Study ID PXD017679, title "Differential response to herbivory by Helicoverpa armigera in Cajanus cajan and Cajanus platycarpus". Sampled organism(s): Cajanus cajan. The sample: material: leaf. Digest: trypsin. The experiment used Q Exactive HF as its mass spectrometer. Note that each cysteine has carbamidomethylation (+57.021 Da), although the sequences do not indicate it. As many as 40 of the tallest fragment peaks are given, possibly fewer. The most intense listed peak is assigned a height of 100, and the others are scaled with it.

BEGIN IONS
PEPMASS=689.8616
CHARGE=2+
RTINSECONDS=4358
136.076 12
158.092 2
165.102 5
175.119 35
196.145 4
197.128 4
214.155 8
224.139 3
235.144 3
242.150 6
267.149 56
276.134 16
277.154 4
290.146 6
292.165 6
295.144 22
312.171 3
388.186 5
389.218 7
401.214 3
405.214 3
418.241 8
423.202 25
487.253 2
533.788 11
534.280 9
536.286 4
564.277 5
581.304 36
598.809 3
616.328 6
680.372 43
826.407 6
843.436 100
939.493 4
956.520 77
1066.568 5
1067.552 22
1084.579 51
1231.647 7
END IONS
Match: FFQLYVYKDR
Conf.: 99%
Other possibilities: n/a
Chemical formula: C68H95N15O16
Backbone bonds with an ion: 9 of 9
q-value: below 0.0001
Protein: (S)-2-hydroxy-acid oxidase (KK1_014425, A0A151SW34)
Residues: 125-134
Peak labels: 175.119 -> y1, 290.146 -> y2, 418.241 -> y3, 581.304 -> y4, 680.372 -> y5, 843.436 -> y6, 956.520 -> y7, 1084.579 -> y8, 1231.647 -> y9, 616.328 -> y9^2+, 295.144 -> b2, 423.202 -> b3, 536.286 -> b4, 158.092 -> y1-NH3, 401.214 -> y3-NH3, 564.277 -> y4-NH3, 826.407 -> y6-NH3, 939.493 -> y7-NH3, 1066.568 -> y8-H2O, 1067.552 -> y8-NH3, 533.788 -> y8-H2O^2+, 534.280 -> y8-NH3^2+, 267.149 -> a2, 214.155 -> internal-QL-CO, 242.150 -> internal-QL, 276.134 -> internal-FQ, 277.154 -> internal-LY, 292.165 -> internal-YK, 389.218 -> internal-FQL, 405.214 -> internal-QLY, 136.076 -> imm. Y